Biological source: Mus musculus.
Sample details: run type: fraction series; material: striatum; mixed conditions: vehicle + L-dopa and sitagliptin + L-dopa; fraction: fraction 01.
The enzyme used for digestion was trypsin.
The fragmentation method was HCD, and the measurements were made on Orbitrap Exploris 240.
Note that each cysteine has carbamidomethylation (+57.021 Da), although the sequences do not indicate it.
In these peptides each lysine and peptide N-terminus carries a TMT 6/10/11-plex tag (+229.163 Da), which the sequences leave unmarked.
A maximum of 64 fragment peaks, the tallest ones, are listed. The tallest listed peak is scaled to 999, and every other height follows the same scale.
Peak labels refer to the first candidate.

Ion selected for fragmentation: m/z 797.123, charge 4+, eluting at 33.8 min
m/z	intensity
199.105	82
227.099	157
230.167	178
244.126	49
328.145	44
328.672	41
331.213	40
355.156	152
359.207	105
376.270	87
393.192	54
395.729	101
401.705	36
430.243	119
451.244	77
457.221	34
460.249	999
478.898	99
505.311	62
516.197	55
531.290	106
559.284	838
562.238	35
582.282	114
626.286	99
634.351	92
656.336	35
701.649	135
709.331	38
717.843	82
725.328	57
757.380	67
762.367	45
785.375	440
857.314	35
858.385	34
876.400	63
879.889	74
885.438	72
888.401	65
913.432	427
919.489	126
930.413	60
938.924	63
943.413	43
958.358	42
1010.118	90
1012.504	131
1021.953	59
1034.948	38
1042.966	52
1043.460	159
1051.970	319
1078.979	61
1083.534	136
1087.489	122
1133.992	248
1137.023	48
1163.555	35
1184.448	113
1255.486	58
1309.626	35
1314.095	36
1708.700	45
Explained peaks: y1 +K = 376.27, y2 +E = 505.31, y3 +E = 634.35, y4^2+ +R = 395.73, y5 +E = 919.49, y5^2+ = 460.25, y7 +ED = 1163.56, y7^2+ = 582.28, y9^2+ +RD = 717.84, y9^3+ = 478.90, y12^2+ +PED = 888.40, y13^2+ +T = 938.92, y13^3+ = 626.29, y15^2+ +PE = 1051.97, y15^3+ = 701.65, y16^2+ +A = 1087.49, y16^3+ = 725.33, y17^2+ +V = 1137.02, y20^2+ +PEQ = 1314.10, y20^3+ = 876.40, b1 +E = 359.21, b2 +A = 430.24, b3 +E = 559.28, b4 +P = 656.34, b5 +E = 785.38, b6 +Q = 913.43, b7 +V = 1012.50, b8 +A = 1083.53, b10 +PE = 1309.63, b18^2+ = 1133.99, y5-H2O^2+ = 451.24, y9-NH3^2+ = 709.33, y12-NH3^2+ = 879.89, y13-NH3^2+ = 930.41, y15-H2O^2+ = 1042.97, y15-NH3^2+ = 1043.46, y16-NH3^2+ = 1078.98, a1 = 331.21, a3 = 531.29, a5 = 757.38, a6 = 885.44, internal TP = 199.11, internal EP = 227.10, internal PET = 328.15, internal PEQ = 355.16, internal EDRD = 516.20, whole tag = 230.17
Plausible peptides:
1. EAEPEQVAPETPEDRDEDEREEK, 0.99
PTMs: only the fixed ones; Chemical formula: C126[13C]8H211N33[15N]2O54; Theoretical neutral mass: 3184.5050 Da; Bonds covered: 17 of 22; Taxon: Mus musculus; Residues whose order the peaks leave open: P9-E10, P12-D14, R15-D16, E17-D18